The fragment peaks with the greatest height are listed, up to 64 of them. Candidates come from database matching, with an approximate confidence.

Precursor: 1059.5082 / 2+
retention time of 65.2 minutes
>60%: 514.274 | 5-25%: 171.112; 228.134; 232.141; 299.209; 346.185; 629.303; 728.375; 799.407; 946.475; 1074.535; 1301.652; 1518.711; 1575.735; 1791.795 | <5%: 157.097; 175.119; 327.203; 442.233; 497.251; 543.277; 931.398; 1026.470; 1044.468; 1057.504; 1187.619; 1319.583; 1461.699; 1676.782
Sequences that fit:
* AVGVDTGGC(cam)NIQFAVDPANGR | almost certain
Monoisotopic mass: 2116.9960 Da; Precursor error: +2.8 ppm; Bonds covered: 18 of 20; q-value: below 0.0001; Neutral mass: 2117.002 Da
Fragment assignments:
m/z 175.119: y1
m/z 232.141: y2
m/z 346.185: y3
m/z 514.274: y5
m/z 629.303: y6
m/z 728.375: y7
m/z 799.407: y8
m/z 946.475: y9
m/z 1074.535: y10
m/z 1187.619: y11
m/z 1301.652: y12
m/z 1461.699: y13
m/z 1518.711: y14
m/z 1575.735: y15
m/z 1676.782: y16
m/z 1791.795: y17
m/z 171.112: b2
m/z 228.134: b3
m/z 327.203: b4
m/z 442.233: b5
m/z 543.277: b6
m/z 931.398: b10
m/z 1044.468: b11
m/z 497.251: y5-NH3
m/z 1057.504: y10-NH3
m/z 1026.470: b11-H2O
m/z 299.209: a4
m/z 157.097: internal VG

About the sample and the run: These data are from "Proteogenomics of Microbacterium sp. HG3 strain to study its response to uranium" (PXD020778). Biological source: Microbacterium sp. Sample conditions: strain: HG3. Enzyme used for proteolysis: trypsin. Instrument | Q Exactive HF.